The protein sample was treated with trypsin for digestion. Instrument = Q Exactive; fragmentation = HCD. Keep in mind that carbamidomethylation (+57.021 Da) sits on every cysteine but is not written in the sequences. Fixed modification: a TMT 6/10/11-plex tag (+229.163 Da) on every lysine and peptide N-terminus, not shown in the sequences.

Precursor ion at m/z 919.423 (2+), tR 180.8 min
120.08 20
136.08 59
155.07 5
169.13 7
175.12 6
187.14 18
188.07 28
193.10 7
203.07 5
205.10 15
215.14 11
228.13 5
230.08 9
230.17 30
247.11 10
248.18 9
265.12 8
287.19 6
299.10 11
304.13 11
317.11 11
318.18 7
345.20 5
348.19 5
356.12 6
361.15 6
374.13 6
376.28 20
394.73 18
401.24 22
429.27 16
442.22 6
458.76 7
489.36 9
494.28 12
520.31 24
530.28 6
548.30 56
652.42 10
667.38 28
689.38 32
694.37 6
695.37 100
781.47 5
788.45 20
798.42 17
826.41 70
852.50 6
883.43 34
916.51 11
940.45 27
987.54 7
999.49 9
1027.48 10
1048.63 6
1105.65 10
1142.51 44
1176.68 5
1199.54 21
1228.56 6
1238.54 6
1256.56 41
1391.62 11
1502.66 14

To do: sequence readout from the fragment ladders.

The precursor at m/z 919.423, charge 2+, has a neutral mass of 1836.831 Da.

b series, read from the N-terminus, starting from a proton (1.007):
b1 287.19: +286.18 = G with the terminal +229.16
b2 401.24: +114.05 = N
b3 548.30: +147.06 = F
b4 695.37: +147.07 = F
b5 826.41: +131.04 = M
b6 883.43: +57.02 = G
b7 940.45: +57.02 = G
b8 1027.48: +87.03 = S
b9 1142.51: +115.03 = D
b10 1199.54: +57.03 = G
b11 1256.56: +57.02 = G
MH+ - H2O - last b ion: 563.27 = an unassigned stretch

These singly charged ions give only part of the sequence: GNFFMGGSDGG[563.27].

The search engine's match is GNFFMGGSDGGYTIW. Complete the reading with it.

Gap 563.27 -> YTIW (563.274)
Total: 1836.834 Da calculated, 1836.831 Da from the precursor.

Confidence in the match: confident, 99%
Annotation: 120.08: imm(F), 136.08: imm(Y), 187.14: internal TI-CO, 203.07: internal SD, 205.10: y1, 215.14: internal TI, 230.17: intact tag, 247.11: internal YT-H2O, 265.12: internal YT, 287.19: b1, 317.11: internal GGSD, 318.18: y2, 401.24: b2, 520.31: a3, 548.30: b3, 667.38: a4, 695.37: b4, 798.42: a5, 826.41: b5, 883.43: b6, 940.45: b7, 999.49: a8, 1027.48: b8, 1142.51: b9, 1199.54: b10, 1228.56: a11, 1238.54: b11-H2O, 1256.56: b11, 1502.66: b13-H2O